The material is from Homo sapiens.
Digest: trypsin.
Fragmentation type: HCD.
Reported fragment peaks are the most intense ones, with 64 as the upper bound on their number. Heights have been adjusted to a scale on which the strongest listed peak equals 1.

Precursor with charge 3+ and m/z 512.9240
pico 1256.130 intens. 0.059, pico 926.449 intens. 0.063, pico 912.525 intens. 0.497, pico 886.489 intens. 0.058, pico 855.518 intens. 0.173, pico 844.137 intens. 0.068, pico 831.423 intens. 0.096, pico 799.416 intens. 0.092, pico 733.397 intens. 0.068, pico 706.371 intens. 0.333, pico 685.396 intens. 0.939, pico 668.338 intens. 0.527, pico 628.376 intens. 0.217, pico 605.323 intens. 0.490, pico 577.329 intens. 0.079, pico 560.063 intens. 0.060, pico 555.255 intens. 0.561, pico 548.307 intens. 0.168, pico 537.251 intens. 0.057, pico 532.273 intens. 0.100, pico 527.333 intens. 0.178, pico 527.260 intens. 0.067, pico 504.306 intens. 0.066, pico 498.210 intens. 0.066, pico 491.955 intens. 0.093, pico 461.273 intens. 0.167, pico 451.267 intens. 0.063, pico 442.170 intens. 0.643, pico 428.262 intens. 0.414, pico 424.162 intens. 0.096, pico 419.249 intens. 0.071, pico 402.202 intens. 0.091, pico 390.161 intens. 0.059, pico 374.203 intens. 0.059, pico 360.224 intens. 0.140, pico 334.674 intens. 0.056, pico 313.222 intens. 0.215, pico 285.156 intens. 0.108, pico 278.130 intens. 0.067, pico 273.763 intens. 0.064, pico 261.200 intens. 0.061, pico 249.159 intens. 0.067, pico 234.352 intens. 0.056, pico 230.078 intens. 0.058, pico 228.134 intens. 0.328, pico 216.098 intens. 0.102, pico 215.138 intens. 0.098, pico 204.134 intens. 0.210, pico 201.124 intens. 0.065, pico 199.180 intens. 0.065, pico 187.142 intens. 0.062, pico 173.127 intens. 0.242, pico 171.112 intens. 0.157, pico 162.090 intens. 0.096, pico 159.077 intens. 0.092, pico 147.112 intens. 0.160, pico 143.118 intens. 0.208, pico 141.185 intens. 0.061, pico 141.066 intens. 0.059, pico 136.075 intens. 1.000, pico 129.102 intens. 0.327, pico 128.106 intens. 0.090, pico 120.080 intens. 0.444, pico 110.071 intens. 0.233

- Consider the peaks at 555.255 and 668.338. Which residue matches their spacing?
  The separation is 113.083, consistent with leucine or isoleucine (L/I) at residue mass 113.084.

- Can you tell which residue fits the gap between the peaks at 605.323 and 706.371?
  Gap 101.048: threonine (T), residue mass 101.048.

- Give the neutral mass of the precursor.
  Neutral mass: 1535.750 Da; formula: (m/z − 1.00728) × 3.

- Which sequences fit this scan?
  (ac)-FDHILYTGSTGVGK (99%)

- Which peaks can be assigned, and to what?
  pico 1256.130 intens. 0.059 unassigned, pico 926.449 intens. 0.063 unassigned, pico 912.525 intens. 0.497 unassigned, pico 886.489 intens. 0.058 unassigned, pico 855.518 intens. 0.173 unassigned, pico 844.137 intens. 0.068 unassigned, pico 831.423 intens. 0.096 unassigned, pico 799.416 intens. 0.092 unassigned, pico 733.397 intens. 0.068 unassigned, pico 706.371 intens. 0.333 y8, pico 685.396 intens. 0.939 unassigned, pico 668.338 intens. 0.527 b5, pico 628.376 intens. 0.217 unassigned, pico 605.323 intens. 0.490 y7, pico 577.329 intens. 0.079 unassigned, pico 560.063 intens. 0.060 unassigned, pico 555.255 intens. 0.561 b4, pico 548.307 intens. 0.168 y6, pico 537.251 intens. 0.057 b4-H2O, pico 532.273 intens. 0.100 unassigned, pico 527.333 intens. 0.178 unassigned, pico 527.260 intens. 0.067 a4, pico 504.306 intens. 0.066 unassigned, pico 498.210 intens. 0.066 unassigned, pico 491.955 intens. 0.093 unassigned, pico 461.273 intens. 0.167 y5, pico 451.267 intens. 0.063 unassigned, pico 442.170 intens. 0.643 b3, pico 428.262 intens. 0.414 unassigned, pico 424.162 intens. 0.096 b3-H2O, pico 419.249 intens. 0.071 unassigned, pico 402.202 intens. 0.091 unassigned, pico 390.161 intens. 0.059 unassigned, pico 374.203 intens. 0.059 unassigned, pico 360.224 intens. 0.140 y4, pico 334.674 intens. 0.056 b5(2+), pico 313.222 intens. 0.215 unassigned, pico 285.156 intens. 0.108 unassigned, pico 278.130 intens. 0.067 b4(2+), pico 273.763 intens. 0.064 unassigned, pico 261.200 intens. 0.061 unassigned, pico 249.159 intens. 0.067 unassigned, pico 234.352 intens. 0.056 unassigned, pico 230.078 intens. 0.058 unassigned, pico 228.134 intens. 0.328 unassigned, pico 216.098 intens. 0.102 unassigned, pico 215.138 intens. 0.098 unassigned, pico 204.134 intens. 0.210 y2, pico 201.124 intens. 0.065 unassigned, pico 199.180 intens. 0.065 unassigned, pico 187.142 intens. 0.062 unassigned, pico 173.127 intens. 0.242 unassigned, pico 171.112 intens. 0.157 unassigned, pico 162.090 intens. 0.096 a1, pico 159.077 intens. 0.092 int TG, pico 147.112 intens. 0.160 y1, pico 143.118 intens. 0.208 unassigned, pico 141.185 intens. 0.061 unassigned, pico 141.066 intens. 0.059 int TG-H2O, pico 136.075 intens. 1.000 Y immonium, pico 129.102 intens. 0.327 y1-H2O, pico 128.106 intens. 0.090 unassigned, pico 120.080 intens. 0.444 F immonium, pico 110.071 intens. 0.233 H immonium

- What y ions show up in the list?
  y1, y2, y4, y5, y6, y7 and y8.

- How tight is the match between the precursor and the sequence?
  By calculation the m/z is 512.9279, which means an error of -7.7 ppm.

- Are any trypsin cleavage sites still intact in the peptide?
  No, none.